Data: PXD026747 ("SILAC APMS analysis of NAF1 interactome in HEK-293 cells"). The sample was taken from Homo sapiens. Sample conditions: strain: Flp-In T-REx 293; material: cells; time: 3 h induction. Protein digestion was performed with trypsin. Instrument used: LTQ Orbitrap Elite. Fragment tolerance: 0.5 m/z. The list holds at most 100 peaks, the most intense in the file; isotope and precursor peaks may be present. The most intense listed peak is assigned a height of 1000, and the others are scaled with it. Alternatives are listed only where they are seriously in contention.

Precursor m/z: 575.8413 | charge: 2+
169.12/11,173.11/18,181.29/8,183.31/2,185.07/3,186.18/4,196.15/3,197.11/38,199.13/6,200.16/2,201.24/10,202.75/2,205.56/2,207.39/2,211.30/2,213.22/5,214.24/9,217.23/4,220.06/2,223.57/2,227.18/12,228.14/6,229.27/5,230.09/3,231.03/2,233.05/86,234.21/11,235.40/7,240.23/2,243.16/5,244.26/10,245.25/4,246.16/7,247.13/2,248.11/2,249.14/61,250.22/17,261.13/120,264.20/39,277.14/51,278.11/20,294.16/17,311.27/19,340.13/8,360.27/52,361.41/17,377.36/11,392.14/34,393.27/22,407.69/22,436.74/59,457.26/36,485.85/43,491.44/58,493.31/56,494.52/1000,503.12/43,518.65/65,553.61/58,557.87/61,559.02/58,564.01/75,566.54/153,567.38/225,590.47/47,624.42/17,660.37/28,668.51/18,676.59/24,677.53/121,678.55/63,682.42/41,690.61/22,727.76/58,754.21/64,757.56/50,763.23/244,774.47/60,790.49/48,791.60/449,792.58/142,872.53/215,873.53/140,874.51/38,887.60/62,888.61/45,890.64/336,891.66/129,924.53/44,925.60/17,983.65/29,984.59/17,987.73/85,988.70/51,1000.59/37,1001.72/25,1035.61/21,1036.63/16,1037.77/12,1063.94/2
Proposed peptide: YPVNSVNILK(+4)
ID confidence: 99%
Close rivals: n/a
Modified residues: a SILAC label on K10; Share of listed intensity explained: 54%; Bonds covered: 9 of 9; Measured neutral mass: 1149.668 Da; Residues the ladder does not order: none
Marked peaks: y2 +LK(+4) at 264.20 | y4 +NI at 491.44 | y5 +V at 590.47 | y6 +S at 677.53 | y7 +N at 791.60 | y8 +V at 890.64 | y9 +P at 987.73 | y9^2 at 494.52 | b2 +YP at 261.13 | b3 +V at 360.27 | b6 +NSV at 660.37 | b7 +N at 774.47 | b8 +I at 887.60 | b9 +L at 1000.59 | b4-17 at 457.26 | b9-17 at 983.65 | b3 M+1 at 361.41 | y6 M+1 at 678.55 | y7 M+1 at 792.58 | b8 M+1 at 888.61 | y8 M+1 at 891.66 | b9-17 M+1 at 984.59 | y9 M+1 at 988.70 | b9 M+1 at 1001.72